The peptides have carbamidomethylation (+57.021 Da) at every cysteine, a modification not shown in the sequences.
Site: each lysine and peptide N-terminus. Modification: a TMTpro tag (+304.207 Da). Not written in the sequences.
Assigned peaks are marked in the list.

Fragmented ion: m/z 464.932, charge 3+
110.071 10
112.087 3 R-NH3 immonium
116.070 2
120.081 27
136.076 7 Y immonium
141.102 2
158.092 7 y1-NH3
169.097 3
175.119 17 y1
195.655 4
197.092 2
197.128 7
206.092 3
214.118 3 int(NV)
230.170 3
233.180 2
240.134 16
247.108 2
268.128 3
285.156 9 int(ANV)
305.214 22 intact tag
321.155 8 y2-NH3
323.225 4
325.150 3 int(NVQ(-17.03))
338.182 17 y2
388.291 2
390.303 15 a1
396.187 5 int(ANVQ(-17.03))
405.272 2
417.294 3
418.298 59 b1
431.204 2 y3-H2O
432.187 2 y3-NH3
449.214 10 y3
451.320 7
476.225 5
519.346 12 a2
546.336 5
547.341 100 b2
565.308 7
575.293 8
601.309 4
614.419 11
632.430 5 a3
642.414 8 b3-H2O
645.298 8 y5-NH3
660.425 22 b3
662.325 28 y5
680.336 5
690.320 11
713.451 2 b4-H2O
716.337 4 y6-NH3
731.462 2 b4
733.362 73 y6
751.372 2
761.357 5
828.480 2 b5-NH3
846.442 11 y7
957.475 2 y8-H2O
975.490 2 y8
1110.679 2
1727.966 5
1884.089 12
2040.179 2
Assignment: LEIANVQ(-17.03)YR
Probability: 45%
Next best: LEIAN(-17.03)VQYR [25%]
The peaks do not settle the modification site.

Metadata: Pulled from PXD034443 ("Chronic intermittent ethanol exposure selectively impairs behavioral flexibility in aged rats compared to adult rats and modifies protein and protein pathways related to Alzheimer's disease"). The sample was obtained from Rattus norvegicus. The protein sample was treated with trypsin for digestion. Which instrument? Q Exactive HF.